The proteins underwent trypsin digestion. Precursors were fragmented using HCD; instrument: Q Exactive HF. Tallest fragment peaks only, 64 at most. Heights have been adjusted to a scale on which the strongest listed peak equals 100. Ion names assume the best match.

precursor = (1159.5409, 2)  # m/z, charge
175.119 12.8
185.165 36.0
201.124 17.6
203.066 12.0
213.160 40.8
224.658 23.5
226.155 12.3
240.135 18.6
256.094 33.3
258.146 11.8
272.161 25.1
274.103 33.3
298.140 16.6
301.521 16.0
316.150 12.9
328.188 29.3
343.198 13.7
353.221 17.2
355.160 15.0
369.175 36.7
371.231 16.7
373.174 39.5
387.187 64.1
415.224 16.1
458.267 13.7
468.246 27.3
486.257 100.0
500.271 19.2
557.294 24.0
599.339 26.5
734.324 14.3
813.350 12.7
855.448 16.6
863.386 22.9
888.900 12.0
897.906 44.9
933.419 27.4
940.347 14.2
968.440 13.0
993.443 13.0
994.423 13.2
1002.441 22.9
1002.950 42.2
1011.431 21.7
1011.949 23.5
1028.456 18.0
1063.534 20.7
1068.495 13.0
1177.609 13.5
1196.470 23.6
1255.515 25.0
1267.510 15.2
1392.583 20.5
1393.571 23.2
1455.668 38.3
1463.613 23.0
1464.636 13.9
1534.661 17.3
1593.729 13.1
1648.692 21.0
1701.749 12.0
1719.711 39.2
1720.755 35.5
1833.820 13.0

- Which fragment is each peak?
  863.386 is y8 | 1255.515 is y11 +NYD | 1392.583 is y12 +H | 1463.613 is y13 +A | 1534.661 is y14 +A | 1648.692 is y15 +N | 1719.711 is y16 +A | 213.160 is b2 +VL | 328.188 is b3 +D | 415.224 is b4 +S | 486.257 is b5 +A | 599.339 is b6 +I | 855.448 is b9 +ANA | 1063.534 is b11 +AH | 1177.609 is b12 +N | 1455.668 is b14 +YD | 897.906 is b17^2 +HSD | 933.419 is b18^2 +A | 1701.749 is y16-H2O | 468.246 is b5-H2O | 888.900 is b17-H2O^2 | 968.440 is b19-NH3^2 | 1011.431 is b20-H2O^2 | 1011.949 is b20-NH3^2 | 1068.495 is b21-NH3^2 | 185.165 is a2 | 201.124 is int(SL) | 203.066 is int(DS) | 256.094 is int(DSA-H2O) | 272.161 is int(SAI) | 274.103 is int(DSA) | 298.140 is int(LDS-H2O) | 316.150 is int(LDS) | 343.198 is int(SAIA) | 387.187 is int(LDSA)

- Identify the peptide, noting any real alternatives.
  1. VLDSAIANAAHNYDHSDASSLF (99%)

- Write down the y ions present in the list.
  y8, y11, y12, y13, y14, y15 and y16.

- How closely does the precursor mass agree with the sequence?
  The theoretical value, m/z 1159.5378, yields a relative error of +2.6 ppm.

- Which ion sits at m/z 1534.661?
  m/z: 1534.661 | Ion: y14 | Description: the last 14 residues (AAHNYDHSDASSLF), charge 1+

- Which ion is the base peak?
  The ion b5 accounts for m/z 486.257: the first 5 residues (VLDSA), charge 1+.